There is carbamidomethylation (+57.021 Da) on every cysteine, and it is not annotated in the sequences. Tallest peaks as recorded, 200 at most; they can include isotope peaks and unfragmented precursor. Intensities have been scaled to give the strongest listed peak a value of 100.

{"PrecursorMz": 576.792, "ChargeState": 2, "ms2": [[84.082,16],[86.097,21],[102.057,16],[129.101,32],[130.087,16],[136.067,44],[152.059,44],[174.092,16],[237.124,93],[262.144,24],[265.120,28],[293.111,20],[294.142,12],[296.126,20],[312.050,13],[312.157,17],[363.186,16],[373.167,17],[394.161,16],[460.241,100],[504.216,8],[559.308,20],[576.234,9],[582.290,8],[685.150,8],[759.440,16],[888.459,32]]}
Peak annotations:
  262.14 y(2) +DK
  363.19 y(3) +T
  460.24 y(4) +P
  559.31 y(5) +V
  759.44 y(7) +VT
  888.46 y(8) +E
  265.12 b(2) +TY
  394.16 b(3) +E
  129.10 y(1)-H2O
  130.09 y(1)-NH3
  237.12 a(2)
  84.08 imm K-NH3
Proposed sequence: TYEVTVPTDK [firm]
Formula: C51H81N11O19 | Theoretical neutral mass: 1151.5710 Da | Explained intensity: 60% | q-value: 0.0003 | Species: Bacillus subtilis | Order not fixed by the main ion series: T1-Y2, V4-T5, D9-K10

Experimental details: Organism of origin: Bacillus subtilis. Sample details: extract: phosphopeptide enrichment. The sample was digested using trypsin. The mass spectrometer used for acquisition was TripleTOF 5600.